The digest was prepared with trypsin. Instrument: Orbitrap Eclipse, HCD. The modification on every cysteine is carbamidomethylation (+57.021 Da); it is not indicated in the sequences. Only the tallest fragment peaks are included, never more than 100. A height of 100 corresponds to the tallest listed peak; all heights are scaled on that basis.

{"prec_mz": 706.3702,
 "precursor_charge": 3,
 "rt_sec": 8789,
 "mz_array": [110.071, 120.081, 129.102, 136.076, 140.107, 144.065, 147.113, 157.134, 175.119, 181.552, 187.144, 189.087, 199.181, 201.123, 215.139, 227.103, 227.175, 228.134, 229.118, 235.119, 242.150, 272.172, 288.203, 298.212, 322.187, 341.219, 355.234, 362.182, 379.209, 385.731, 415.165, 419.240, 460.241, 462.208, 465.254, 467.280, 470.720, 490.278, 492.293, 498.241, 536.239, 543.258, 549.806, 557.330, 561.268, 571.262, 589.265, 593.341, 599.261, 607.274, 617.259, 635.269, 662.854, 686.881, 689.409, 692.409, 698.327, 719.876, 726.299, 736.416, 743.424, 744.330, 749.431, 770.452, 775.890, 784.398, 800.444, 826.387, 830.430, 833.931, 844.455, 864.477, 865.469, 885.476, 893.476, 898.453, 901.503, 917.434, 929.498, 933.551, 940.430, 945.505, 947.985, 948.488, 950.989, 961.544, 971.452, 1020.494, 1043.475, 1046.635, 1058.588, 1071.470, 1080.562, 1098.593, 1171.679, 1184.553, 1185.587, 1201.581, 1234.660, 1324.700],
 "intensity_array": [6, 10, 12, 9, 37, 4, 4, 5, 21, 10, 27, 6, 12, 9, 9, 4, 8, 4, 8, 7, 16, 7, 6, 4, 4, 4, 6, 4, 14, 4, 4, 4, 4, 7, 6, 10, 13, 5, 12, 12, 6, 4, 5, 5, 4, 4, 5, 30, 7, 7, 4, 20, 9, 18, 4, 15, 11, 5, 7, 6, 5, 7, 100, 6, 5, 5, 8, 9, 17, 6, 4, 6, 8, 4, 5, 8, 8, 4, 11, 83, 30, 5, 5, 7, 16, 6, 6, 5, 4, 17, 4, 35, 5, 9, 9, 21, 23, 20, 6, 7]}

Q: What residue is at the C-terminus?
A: That is arginine (R).

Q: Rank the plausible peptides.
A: TICSHVQNMIK[+56.0262]GVTLGFR - 90%

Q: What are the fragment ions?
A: 749.431: y7, 933.551: y8, 1071.470: b9, 593.341: y5, 940.430: b8, 187.144: a2, 1184.553: b10, 175.119: y1, 1046.635: y9, 242.150: internal K[+56.0262]G, 692.409: y6, 379.209: y3, 470.720: b8(2+), 492.293: y4, 698.327: b6, 120.081: imm F, 467.280: y8(2+), 201.123: internal VT, 215.139: b2, 826.387: b7, 599.261: b5, 110.071: imm H, 355.234: internal IK[+56.0262]G, 536.239: b9(2+), 341.219: internal K[+56.0262]GV, 322.187: y2, 571.262: a5, 362.182: y3-17, 1043.475: a9, 298.212: internal IK[+56.0262], 228.134: internal VQ

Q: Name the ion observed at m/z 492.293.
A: The ion observed at m/z 492.293 is y4. It represents the last 4 residues (LGFR), charge 1+.

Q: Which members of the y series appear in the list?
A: y1, y2, y3, y4, y5, y6, y7, y8 and y9.